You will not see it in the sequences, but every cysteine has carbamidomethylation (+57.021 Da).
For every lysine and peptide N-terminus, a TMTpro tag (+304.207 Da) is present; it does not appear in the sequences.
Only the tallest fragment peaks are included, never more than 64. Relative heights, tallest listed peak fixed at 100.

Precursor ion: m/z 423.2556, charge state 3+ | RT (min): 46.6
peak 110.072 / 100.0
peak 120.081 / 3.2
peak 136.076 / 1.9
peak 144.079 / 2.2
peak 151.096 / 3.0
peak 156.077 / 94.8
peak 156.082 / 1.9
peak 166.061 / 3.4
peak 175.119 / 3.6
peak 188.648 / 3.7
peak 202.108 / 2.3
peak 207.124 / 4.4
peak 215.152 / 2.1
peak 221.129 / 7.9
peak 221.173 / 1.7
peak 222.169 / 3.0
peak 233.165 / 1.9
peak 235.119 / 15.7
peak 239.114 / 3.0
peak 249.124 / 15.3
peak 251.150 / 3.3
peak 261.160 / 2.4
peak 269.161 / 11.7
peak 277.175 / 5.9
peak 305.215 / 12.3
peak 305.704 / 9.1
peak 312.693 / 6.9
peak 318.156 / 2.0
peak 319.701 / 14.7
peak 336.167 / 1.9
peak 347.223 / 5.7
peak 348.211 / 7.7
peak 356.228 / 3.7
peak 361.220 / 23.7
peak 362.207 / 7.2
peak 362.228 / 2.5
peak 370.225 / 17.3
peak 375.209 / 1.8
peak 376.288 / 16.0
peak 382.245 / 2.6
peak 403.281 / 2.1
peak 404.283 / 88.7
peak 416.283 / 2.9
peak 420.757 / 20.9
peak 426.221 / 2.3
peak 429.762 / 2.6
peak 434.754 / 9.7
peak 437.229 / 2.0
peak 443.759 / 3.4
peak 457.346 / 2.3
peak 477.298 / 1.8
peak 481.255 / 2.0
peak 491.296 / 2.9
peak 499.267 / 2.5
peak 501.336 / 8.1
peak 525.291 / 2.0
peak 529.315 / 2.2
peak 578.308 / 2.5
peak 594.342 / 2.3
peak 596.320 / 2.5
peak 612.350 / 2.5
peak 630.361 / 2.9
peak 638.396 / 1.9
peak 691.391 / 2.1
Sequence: VPHTFLIH (0.99)
Modifications: only the fixed ones | Error: +3.2 ppm | Matched intensity: 81% | Backbone bonds with an ion: 7 of 7 | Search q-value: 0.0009 | Source protein: Serine/threonine-protein kinase D2 (PRKD2, Q9BZL6) | Residues: 263-270 | Precursor neutral mass: 1266.745 Da | Cleavage: one end was not made by the enzyme
Peak labels:
110.072 Imm-H
120.081 Imm-F
156.077 y1
207.124 int PH-CO
221.129 int TF-CO
233.165 int FL-CO
235.119 int PH
239.114 int HT
249.124 int TF
251.150 y2-H2O
261.160 int FL
269.161 y2
305.215 tag ion
318.156 int PHT-H2O
319.701 b3++
336.167 int PHT
361.220 b4-H2O++
362.207 int TFL
370.225 b4++
375.209 y6-H2O++
376.288 a1
382.245 y3
404.283 b1
434.754 b5-H2O++
443.759 b5++
491.296 b6-H2O++
499.267 int HTFL
501.336 b2
529.315 y4
596.320 int PHTFL
612.350 y5-H2O
630.361 y5
638.396 b3

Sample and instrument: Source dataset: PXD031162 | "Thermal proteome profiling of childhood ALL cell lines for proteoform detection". The sample was prepared from Homo sapiens. Cells heated 3 min at 8 temperatures (41–63 °C), freeze-thaw lysis, soluble fraction digested with Lys-C/trypsin, TMTpro 16-plex labeled (two cell lines per set), HiRIEF fractionation (pI 3-10), nanoLC C18 on Q Exactive HF, DDA top5 HCD. Sample details: material: cells; health: childhood B cell precursor acute lymphoblastic leukemia; extract: soluble protein after heat treatment; fraction: 55. Digestion: trypsin. Precursors were fragmented using HCD; instrument: Q Exactive HF.